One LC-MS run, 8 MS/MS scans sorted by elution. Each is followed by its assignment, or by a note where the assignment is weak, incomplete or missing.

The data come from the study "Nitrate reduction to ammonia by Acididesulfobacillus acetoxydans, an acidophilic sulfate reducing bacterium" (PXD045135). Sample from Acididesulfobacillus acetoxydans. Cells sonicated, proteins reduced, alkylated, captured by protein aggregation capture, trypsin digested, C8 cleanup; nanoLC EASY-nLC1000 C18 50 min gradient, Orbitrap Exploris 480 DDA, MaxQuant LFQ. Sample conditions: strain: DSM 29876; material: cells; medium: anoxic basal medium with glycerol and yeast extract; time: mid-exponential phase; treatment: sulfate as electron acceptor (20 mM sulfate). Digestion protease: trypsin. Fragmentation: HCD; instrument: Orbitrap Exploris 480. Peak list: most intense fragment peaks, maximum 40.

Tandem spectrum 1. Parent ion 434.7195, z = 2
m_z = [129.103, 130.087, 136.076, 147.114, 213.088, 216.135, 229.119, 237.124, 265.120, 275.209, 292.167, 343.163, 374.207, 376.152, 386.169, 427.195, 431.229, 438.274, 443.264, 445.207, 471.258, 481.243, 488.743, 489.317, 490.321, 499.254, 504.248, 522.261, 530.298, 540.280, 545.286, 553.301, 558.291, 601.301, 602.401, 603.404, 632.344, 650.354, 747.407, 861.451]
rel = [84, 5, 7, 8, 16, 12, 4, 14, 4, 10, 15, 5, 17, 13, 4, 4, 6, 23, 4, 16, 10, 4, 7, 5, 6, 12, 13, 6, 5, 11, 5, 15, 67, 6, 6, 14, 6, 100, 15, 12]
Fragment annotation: 129.10 is a2
Call: VGLDGHDR (toss-up, 60%)
Precursor neutral mass: 867.424 Da
Probably co-isolated: SKIDGGPPDYKK (3+, m/z 435.57): 147.11 is y1, 216.14 is b2, 275.21 is y2, 438.27 is y3, 553.30 is y4, 558.29 is b6, 650.35 is y5, 747.41 is y6, 861.45 is y8

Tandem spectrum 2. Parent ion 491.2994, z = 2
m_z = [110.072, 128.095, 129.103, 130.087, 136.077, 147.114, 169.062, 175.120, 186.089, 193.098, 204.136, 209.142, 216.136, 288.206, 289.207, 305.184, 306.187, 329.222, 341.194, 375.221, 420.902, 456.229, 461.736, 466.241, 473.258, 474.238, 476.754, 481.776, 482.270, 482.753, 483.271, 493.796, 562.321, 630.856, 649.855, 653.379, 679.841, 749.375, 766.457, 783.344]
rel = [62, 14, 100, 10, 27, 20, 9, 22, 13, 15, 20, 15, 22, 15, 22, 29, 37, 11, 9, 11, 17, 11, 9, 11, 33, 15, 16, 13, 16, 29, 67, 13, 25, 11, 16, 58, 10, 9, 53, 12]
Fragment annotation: 175.12 is y1, 216.14 is b2, 329.22 is b3, 375.22 is y7-NH3²⁺, 466.24 is y4-NH3, 483.27 is y4, 653.38 is y6, 766.46 is y7
Call: SKLGIPPNR (near certain, 99%)
Modified residues: none
Calculated mass: 980.5767 Da
Explained intensity: 27%
Bond coverage: 4 of 8
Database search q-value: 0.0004
Precursor neutral mass: 980.584 Da

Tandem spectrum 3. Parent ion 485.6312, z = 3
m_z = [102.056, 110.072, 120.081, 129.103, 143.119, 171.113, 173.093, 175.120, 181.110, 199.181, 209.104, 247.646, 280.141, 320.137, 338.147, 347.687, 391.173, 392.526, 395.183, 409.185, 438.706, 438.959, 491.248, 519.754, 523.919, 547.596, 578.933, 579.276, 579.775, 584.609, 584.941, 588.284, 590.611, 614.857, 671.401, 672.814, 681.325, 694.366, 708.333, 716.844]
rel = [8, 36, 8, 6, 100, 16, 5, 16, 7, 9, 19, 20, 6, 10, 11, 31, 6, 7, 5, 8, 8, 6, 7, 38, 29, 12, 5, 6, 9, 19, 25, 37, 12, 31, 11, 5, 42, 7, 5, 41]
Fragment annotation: 102.06 is E immonium, 175.12 is y1, 199.18 is a2, 614.86 is y10²⁺, 671.40 is y11²⁺
Call: ILSTLPIKEERR (very likely, 90%)
Modified residues: none
Calculated mass: 1453.8617 Da
Explained intensity: 11%
Bond coverage: 3 of 11
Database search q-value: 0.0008
Precursor neutral mass: 1453.872 Da

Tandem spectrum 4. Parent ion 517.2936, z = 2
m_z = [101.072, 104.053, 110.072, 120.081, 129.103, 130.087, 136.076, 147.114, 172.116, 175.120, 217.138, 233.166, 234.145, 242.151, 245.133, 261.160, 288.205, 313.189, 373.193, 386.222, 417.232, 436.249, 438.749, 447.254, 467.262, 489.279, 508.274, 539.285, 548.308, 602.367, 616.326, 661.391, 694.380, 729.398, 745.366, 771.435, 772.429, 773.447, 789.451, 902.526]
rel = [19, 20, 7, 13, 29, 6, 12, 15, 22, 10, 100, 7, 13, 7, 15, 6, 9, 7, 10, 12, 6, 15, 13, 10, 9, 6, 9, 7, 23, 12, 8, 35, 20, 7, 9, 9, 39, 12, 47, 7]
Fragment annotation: 101.07 is Q immonium, 104.05 is M immonium, 129.10 is y1-H2O, 130.09 is y1-NH3, 147.11 is y1, 217.14 is a2, 234.15 is y2, 242.15 is int(IQ), 245.13 is b2, 373.19 is b3, 386.22 is y7-H2O²⁺, 447.25 is y4, 548.31 is y5, 661.39 is y6, 771.44 is y7-H2O, 772.43 is y7-NH3, 789.45 is y7, 902.53 is y8
Call: MIQLTNVSK (near certain, 99%)
Modified residues: none
Calculated mass: 1032.5638 Da
Explained intensity: 65%
Bond coverage: 7 of 8
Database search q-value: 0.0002
Precursor neutral mass: 1032.573 Da

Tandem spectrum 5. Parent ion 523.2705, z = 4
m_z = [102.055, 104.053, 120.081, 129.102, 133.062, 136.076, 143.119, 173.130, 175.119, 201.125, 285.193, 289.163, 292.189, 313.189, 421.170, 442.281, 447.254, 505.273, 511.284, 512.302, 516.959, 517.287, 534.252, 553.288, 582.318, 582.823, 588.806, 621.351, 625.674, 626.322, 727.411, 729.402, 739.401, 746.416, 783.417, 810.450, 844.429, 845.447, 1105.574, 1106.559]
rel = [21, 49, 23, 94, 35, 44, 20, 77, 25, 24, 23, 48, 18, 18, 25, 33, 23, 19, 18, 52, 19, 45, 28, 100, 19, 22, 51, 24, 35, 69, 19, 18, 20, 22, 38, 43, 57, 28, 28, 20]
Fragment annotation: 104.05 is M immonium, 120.08 is F immonium, 175.12 is y1, 289.16 is y2, 447.25 is y7²⁺, 512.30 is b5, 553.29 is y9²⁺, 588.81 is y10²⁺, 729.40 is y6-NH3, 746.42 is y6, 783.42 is b8, 1105.57 is y9
Call: GNRIAVGDMAPDFTLKDNR (very likely, 90%)
Modified residues: none
Calculated mass: 2089.0375 Da
Explained intensity: 34%
Bond coverage: 8 of 18
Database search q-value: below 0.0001
Precursor neutral mass: 2089.053 Da

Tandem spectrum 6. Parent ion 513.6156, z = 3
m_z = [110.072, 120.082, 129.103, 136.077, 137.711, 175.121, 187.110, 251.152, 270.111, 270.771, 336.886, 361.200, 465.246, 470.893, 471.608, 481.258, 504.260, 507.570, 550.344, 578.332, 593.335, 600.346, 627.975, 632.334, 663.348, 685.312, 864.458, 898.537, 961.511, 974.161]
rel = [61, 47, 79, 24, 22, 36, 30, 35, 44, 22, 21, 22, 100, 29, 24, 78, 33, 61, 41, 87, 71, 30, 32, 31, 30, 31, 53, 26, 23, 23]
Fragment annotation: 110.07 is H immonium, 129.10 is y1-H2O, 187.11 is int(VS), 251.15 is b2, 270.11 is int(PGD), 465.25 is b4, 481.26 is y9²⁺, 578.33 is b5, 593.34 is y5, 864.46 is y8, 961.51 is y9
Call: HLDVLPGDVSVM[Oxidation]LK (very likely, 90%)
Modified residues: oxidation on M12
Calculated mass: 1537.8174 Da
Explained intensity: 53%
Bond coverage: 5 of 13
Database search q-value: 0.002
Precursor neutral mass: 1537.825 Da

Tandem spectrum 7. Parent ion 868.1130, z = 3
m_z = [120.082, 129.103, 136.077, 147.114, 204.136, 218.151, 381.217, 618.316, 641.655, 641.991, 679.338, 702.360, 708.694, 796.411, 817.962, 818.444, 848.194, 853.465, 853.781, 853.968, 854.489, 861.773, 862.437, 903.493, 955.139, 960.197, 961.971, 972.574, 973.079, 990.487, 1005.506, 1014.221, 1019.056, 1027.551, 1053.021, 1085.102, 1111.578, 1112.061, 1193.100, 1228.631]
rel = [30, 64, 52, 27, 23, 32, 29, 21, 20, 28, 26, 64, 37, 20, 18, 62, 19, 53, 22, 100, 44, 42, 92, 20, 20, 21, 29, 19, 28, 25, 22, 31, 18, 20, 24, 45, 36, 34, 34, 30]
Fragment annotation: 120.08 is b2-NH3²⁺, 129.10 is y1-H2O, 136.08 is Y immonium, 147.11 is y1, 218.15 is y2, 381.22 is y3, 618.32 is b11²⁺, 796.41 is b14-NH3²⁺, 862.44 is b15²⁺, 961.97 is b17²⁺, 1053.02 is b19-H2O²⁺, 1111.58 is b20²⁺, 1193.10 is b21²⁺, 1228.63 is b22²⁺
Call: VRNMPTAAHTREMLDQALSVYAK (very likely, 90%)
Modified residues: none
Calculated mass: 2601.3156 Da
Explained intensity: 38%
Bond coverage: 6 of 22
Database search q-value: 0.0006
Precursor neutral mass: 2601.317 Da

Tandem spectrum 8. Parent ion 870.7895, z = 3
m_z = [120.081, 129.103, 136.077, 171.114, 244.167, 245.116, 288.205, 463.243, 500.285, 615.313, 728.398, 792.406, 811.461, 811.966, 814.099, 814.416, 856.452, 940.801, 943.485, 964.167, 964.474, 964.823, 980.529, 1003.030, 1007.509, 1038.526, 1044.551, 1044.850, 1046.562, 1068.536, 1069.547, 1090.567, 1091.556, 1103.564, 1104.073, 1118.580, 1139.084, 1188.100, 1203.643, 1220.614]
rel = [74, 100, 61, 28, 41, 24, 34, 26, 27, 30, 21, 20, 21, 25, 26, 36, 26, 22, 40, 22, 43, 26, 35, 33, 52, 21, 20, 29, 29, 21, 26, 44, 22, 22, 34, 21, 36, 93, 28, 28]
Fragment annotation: 129.10 is y1-H2O, 136.08 is Y immonium, 171.11 is b2, 244.17 is y2, 500.29 is y5, 811.46 is y14²⁺, 811.97 is y14²⁺+i, 980.53 is y17²⁺, 1091.56 is b19²⁺, 1103.56 is y19²⁺, 1104.07 is y19²⁺+i, 1139.08 is y20²⁺, 1220.61 is y21²⁺
Call: VAYADMSNHSRQPLQWLLANAPK (very likely, 90%)
Modified residues: none
Calculated mass: 2609.3173 Da
Explained intensity: 35%
Bond coverage: 8 of 22
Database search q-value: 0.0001
Precursor neutral mass: 2609.347 Da